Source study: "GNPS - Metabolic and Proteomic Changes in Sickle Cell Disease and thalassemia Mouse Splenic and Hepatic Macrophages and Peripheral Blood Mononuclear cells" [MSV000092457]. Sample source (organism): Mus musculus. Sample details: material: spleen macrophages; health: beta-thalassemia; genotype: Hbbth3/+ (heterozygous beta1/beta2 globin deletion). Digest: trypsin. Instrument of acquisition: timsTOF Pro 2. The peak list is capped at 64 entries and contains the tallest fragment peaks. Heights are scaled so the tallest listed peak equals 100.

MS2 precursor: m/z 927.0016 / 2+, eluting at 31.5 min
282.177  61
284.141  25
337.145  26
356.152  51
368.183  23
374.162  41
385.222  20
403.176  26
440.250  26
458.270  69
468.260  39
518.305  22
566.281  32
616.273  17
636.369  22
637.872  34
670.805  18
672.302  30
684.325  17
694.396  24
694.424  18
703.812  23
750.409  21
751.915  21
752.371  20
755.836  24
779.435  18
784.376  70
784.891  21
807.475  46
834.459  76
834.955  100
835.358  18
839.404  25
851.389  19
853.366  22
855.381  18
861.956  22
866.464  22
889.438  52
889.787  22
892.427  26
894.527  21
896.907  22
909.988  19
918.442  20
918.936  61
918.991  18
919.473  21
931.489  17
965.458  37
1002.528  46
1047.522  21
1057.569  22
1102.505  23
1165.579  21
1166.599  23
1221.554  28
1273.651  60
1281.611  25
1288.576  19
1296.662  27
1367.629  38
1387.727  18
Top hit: NAPALISEYSLHVPSVR
P(correct): 99%
Mods: none
Chemical formula: C83H133N23O25
Precursor error: +2.3 ppm
Share of listed intensity explained: 29%
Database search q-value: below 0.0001
Protein match: Inositol 1,4,5-trisphosphate receptor-interacting protein (Itprip, Q3TNL8)
Location: 529-545
Taxon: Mus musculus
Measured neutral mass: 1851.989 Da
Residues whose order the peaks leave open: N1-A2, P3-A4, S7-E8, P14-R17
Assignments:
- 282.177: internal-PAL
- 337.145: b4-NH3
- 458.270: y4
- 694.396: y6
- 750.409: y13²⁺
- 807.475: y7
- 834.459: y15²⁺
- 834.955: y15²⁺ 13C
- 894.527: y8
- 1057.569: y9
- 1273.651: y11
- 1296.662: b12
Likely co-fragmented peptide: ASQSISDYLHWYQQK [z=2] - b4 374.162, y5 752.371, b9 965.458, b10 1102.505, y8 1165.579, y10 1367.629